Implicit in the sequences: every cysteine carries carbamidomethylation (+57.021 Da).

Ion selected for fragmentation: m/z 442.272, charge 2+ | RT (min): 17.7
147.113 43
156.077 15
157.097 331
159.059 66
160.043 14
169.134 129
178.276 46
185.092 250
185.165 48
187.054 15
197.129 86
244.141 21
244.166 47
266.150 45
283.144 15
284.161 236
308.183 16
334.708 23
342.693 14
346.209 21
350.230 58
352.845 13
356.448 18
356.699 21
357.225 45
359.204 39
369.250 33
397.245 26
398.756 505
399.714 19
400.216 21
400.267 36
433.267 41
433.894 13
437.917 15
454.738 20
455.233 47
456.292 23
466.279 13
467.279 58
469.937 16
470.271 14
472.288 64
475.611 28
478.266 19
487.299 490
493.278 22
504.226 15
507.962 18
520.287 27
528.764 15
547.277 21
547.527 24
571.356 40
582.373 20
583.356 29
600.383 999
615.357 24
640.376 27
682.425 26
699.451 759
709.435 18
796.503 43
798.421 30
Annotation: 147.113: y1 +K | 244.166: y2 +P | 400.267: y3 +R | 487.299: y4 +S | 600.383: y5 +I | 699.451: y6 +V | 350.230: y6++ | 796.503: y7 +P | 398.756: y7++ | 185.092: b2 +SP | 284.161: b3 +V | 397.245: b4 +I | 640.376: b6 +SR | 470.271: y4-NH3 | 582.373: y5-H2O | 583.356: y5-NH3 | 682.425: y6-NH3 | 266.150: b3-H2O | 157.097: a2 | 369.250: a4 | 433.267: precursor-H2O++ | 169.134: int. PV-CO | 197.129: int. PV | 244.141: int. SR | 357.225: int. ISR | 456.292: int. VISR
Putative IDs:
1. SPVISRPK (99%)
Molecular formula: C39H70N12O11 | Theoretical neutral mass: 882.5287 Da | Explained intensity: 82% | Source protein: Protein enabled homolog (Enah, Q03173) | Protein positions: 740-747 | Taxon: Mus musculus | Order not fixed by the main ion series: none

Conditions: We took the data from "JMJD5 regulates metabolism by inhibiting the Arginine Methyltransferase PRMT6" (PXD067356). Species in the dataset: Homo sapiens and Mus musculus. The study asks how the dioxygenase JMJD5 acts on its targets and identifies arginine hydroxylation of ISY1, which then inhibits PRMT6. These runs analyse ISY1 in the presence of wild-type or catalytically dead JMJD5, in triplicate, presumably to detect the JMJD5-dependent hydroxylation. Sample details: genotype: JMJD5 wild type. Digestion: trypsin. Tandem mass spectra were obtained on Orbitrap Fusion Lumos by means of HCD fragmentation.